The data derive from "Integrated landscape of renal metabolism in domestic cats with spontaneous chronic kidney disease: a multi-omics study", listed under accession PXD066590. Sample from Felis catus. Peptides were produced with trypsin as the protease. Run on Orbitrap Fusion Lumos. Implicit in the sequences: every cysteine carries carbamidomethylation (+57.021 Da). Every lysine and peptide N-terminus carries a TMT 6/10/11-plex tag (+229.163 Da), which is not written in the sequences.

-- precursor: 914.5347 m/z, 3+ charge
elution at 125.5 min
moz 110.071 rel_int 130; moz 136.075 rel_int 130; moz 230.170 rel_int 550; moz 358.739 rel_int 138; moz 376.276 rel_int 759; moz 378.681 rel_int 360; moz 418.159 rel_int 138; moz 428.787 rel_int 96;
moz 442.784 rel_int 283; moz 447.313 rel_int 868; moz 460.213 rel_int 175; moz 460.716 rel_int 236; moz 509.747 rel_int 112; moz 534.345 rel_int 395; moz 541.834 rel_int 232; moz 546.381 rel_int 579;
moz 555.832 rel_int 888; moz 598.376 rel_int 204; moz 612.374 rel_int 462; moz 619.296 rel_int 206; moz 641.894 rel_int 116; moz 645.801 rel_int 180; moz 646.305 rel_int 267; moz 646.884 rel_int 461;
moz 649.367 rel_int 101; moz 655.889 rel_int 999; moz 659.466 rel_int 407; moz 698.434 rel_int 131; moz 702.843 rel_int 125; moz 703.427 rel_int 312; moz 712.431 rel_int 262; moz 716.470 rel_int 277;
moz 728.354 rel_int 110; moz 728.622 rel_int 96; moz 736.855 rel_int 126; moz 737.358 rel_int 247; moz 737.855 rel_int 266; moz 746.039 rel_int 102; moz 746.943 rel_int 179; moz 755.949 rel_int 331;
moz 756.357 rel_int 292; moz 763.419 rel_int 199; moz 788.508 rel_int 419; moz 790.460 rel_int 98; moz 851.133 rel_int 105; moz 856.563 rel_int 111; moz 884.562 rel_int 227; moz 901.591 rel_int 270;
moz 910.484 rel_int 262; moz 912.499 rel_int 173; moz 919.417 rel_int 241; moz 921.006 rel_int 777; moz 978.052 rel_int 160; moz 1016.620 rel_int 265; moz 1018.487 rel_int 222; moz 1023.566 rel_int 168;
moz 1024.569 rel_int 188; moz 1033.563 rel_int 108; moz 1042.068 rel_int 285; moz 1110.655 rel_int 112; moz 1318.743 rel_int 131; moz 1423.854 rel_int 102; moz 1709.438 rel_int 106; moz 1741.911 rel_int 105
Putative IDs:
* EKPAPELSLSSQDLELVAK	0.99
Modifications: only the fixed ones
Chemical formula: C114[13C]12H212N25[15N]3O38
Error: -0.3 ppm
Source protein: CIDE-N domain-containing protein (DFFA, A0ABI8A1H0)
Taxon: Felis catus
Precursor neutral mass: 2740.582 Da
Interpreted peaks:
m/z 376.276: y1 +K
m/z 447.313: y2 +A
m/z 546.381: y3 +V
m/z 659.466: y4 +L
m/z 788.508: y5 +E
m/z 901.591: y6 +L
m/z 1016.620: y7 +D
m/z 1318.743: y10 +SSQ
m/z 716.470: b2 +EK
m/z 358.739: b2(2+)
m/z 884.562: b4 +PA
m/z 442.784: b4(2+)
m/z 1110.655: b6 +PE
m/z 555.832: b6(2+)
m/z 612.374: b7(2+) +L
m/z 655.889: b8(2+) +S
m/z 1423.854: b9 +L
m/z 712.431: b9(2+)
m/z 755.949: b10(2+) +S
m/z 921.006: b13(2+) +SQD
m/z 1042.068: b15(2+) +LE
m/z 646.884: b8-H2O(2+)
m/z 703.427: b9-H2O(2+)
m/z 746.943: b10-H2O(2+)
m/z 790.460: b11-H2O(2+)
m/z 912.499: b13-NH3(2+)
m/z 1033.563: b15-NH3(2+)
m/z 856.563: a4
m/z 418.159: int SSQD
m/z 230.170: whole tag
Further peaks fit a co-eluting peptide: EMEHYVSQGLSVQLFNDGTK/3 at m/z 914.14, with y3 534.345, b3 619.296, y4 649.367, b4 756.357, y5 763.419, y6 910.484, b5 919.417, b6 1018.487, y7 1023.566